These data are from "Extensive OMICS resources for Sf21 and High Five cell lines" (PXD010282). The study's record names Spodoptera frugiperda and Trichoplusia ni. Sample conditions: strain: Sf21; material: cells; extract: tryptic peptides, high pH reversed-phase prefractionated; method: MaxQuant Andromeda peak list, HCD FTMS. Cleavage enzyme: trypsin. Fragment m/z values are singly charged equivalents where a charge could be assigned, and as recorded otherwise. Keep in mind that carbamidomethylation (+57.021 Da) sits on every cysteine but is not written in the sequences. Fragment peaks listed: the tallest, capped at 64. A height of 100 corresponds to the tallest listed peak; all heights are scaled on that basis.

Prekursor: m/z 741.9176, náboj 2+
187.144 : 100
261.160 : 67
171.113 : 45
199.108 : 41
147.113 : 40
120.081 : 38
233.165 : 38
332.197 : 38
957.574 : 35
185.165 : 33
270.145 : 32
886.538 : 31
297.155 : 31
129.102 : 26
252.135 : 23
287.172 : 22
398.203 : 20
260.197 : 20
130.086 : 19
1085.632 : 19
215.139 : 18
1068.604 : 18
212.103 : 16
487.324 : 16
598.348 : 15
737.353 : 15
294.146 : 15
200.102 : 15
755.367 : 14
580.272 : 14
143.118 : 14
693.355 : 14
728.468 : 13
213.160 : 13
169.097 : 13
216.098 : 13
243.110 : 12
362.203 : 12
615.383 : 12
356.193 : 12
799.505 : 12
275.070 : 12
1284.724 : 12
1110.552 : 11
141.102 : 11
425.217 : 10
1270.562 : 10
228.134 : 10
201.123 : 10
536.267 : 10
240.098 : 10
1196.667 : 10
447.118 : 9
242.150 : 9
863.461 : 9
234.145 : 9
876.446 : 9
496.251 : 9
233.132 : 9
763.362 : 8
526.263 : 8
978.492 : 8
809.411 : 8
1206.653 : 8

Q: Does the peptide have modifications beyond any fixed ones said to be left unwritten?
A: None.

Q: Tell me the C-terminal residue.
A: Lysine [K].

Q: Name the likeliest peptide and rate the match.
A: TPAQQASALQNLIK
Confidence: 0.99

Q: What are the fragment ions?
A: y1 at 147.11, y2 at 260.20, y4 at 487.32, y5 at 615.38, y6 at 728.47, y7 at 799.51, y8 at 886.54, y9 at 957.57, y10 at 1085.63, y12 at 1284.72, b2 at 199.11, b3 at 270.15, b4 at 398.20, b5 at 526.26, b8 at 755.37, b11 at 1110.55, y1-H2O at 129.10, y1-NH3 at 130.09, y10-NH3 at 1068.60, y11-NH3 at 1196.67, b3-H2O at 252.14, b6-NH3 at 580.27, b8-H2O at 737.35, b10-H2O at 978.49, a2 at 171.11, a3 at 242.15, int(PA-CO) at 141.10, int(PA) at 169.10, int(AQ) at 200.10, int(NL) at 228.13, int(QN) at 243.11, int(PAQ) at 297.16, int(LQN) at 356.19, int(PAQQ) at 425.22, int(PAQQA) at 496.25

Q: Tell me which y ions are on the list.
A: y1, y2, y4, y5, y6, y7, y8, y9, y10 and y12.